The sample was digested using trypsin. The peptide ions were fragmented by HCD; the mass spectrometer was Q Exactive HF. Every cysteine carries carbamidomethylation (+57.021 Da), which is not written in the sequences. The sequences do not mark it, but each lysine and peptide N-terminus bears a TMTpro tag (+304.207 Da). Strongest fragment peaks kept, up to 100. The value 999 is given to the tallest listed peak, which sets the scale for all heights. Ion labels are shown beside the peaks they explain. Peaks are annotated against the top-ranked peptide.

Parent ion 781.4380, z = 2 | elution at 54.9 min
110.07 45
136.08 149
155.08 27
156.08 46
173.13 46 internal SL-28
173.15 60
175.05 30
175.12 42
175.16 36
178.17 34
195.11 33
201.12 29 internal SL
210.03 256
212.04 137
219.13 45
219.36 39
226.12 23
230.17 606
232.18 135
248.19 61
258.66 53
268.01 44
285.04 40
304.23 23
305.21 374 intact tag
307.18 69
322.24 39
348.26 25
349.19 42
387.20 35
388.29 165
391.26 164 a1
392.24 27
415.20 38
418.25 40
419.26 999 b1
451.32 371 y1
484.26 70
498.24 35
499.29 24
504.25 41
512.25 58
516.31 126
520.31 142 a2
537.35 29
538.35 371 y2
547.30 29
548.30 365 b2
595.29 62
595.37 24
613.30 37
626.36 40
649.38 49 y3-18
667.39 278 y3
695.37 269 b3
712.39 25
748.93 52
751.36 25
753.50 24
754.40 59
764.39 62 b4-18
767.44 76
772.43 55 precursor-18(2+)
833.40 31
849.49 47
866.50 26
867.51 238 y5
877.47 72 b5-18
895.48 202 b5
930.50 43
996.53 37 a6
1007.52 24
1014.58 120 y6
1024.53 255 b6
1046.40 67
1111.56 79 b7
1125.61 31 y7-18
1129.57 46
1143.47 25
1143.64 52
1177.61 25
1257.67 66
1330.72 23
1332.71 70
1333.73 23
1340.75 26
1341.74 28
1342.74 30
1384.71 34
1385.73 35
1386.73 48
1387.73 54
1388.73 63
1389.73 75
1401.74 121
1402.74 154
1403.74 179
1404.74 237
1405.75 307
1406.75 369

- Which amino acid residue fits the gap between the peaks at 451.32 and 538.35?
  Gap 87.03: serine (S), residue mass 87.03.

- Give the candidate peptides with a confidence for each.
  NEFSLESK
Match probability: 0.95
Lower-ranked matches: NEFSIESK, 0.05
Leucine and isoleucine cannot be told apart here.

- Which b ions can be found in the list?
  b1, b2, b3, b5, b6 and b7.